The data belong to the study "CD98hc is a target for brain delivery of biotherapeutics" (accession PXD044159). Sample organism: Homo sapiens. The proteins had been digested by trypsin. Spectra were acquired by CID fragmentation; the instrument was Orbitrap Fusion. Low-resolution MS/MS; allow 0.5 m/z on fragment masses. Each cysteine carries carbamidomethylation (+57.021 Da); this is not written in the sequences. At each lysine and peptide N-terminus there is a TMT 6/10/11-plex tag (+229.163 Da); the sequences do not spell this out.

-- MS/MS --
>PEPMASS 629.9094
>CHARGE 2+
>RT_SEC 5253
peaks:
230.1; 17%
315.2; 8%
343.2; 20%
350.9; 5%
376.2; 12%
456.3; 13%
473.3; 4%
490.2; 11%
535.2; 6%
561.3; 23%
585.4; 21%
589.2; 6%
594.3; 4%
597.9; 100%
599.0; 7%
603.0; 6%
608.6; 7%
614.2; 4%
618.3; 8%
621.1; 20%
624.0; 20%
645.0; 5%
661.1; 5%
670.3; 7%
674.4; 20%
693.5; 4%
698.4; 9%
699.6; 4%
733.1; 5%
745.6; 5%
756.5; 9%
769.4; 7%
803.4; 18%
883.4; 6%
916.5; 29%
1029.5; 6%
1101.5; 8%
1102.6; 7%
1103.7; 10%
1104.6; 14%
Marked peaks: 376.2: y(1)+ | 490.2: y(2)+ | 561.3: y(3)+ | 674.4: y(4)+ | 803.4: y(5)+ | 916.5: y(6)+ | 343.2: b(1)+ | 456.3: b(2)+ | 585.4: b(3)+ | 698.4: b(4)+ | 769.4: b(5)+ | 883.4: b(6)+ | 473.3: y(2)-NH3+ | 315.2: a(1)+ | 670.3: a(4)+ | 621.1: parent-H2O++
Top hit: IIEIANK, 0.98
PTMs: only the fixed ones; Chemical formula: C52[13C]8H105N11[15N]2O15; Precursor error: -1.6 ppm; Backbone bonds with an ion: 6 of 6; Protein: Myeloid cell nuclear differentiation antigen (MNDA, P41218)